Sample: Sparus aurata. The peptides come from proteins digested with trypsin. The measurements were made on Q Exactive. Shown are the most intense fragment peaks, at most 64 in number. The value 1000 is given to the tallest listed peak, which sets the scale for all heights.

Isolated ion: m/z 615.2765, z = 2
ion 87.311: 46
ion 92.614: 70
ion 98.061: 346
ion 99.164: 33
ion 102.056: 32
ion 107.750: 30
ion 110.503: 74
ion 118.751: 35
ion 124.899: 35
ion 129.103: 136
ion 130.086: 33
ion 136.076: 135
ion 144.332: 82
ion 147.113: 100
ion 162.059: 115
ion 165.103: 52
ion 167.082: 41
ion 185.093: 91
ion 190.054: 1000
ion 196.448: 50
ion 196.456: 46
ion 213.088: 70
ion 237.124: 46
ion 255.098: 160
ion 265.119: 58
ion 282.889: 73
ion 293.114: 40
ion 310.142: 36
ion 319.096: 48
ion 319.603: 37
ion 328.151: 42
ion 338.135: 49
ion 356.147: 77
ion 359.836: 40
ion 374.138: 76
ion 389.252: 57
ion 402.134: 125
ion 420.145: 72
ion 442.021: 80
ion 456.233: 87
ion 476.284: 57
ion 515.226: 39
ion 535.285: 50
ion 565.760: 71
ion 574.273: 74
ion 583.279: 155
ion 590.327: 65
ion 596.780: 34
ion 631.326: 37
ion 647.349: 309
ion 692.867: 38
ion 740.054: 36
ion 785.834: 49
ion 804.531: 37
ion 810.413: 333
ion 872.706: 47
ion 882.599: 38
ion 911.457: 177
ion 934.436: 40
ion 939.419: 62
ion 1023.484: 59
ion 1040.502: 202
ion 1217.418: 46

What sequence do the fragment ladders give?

Precursor record: m/z 615.2765 | charge 2+ | neutral mass 1228.538 Da.

The y ladder begins at 19.018 (water plus a proton) and is read from the C-terminus:
y1 147.113: +128.095 = K
y3 389.252: +242.139 = a gap (could be E + L/I, or K + N, in either order)
y4 476.284: +87.032 = S
y5 590.327: +114.043 = N
y6 647.349: +57.022 = G
y7 810.413: +163.064 = Y
y8 911.457: +101.044 = T
y9 1040.502: +129.045 = E
Subtracting the last y ion from MH+: 189.04 = M(+15.99) with the terminal +42.01

b series | from N-terminus | start H+ (1.007):
b1 190.054: +189.047 = M(+15.99) with the terminal +42.01
b2 319.096: +129.042 = E
b3 420.145: +101.049 = T

What the steps support is (ac)-M(ox)ETYGNS(242.139 Da)K; they leave the rest open.

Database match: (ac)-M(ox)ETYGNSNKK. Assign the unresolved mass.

The gap of 242.139 is NK, calculated 242.138.
Peptide mass: 1228.539 Da (calculated).

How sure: 99%
Annotation:
immonium E: 102.056
y(1)-H2O: 129.103
y(1)-NH3: 130.086
immonium Y: 136.076
y(1): 147.113
a(1): 162.059
b(1): 190.054
int. TY-CO: 237.124
b(2)-CH4SO: 255.098
int. TY: 265.119
b(2): 319.096
b(3)-CH4SO: 356.147
y(3): 389.252
b(3)-H2O: 402.134
b(3): 420.145
y(8)²⁺: 456.233
y(4): 476.284
parent-CH4SO²⁺: 583.279
y(5): 590.327
y(6): 647.349
y(7): 810.413
y(8): 911.457
y(9)-NH3: 1023.484
y(9): 1040.502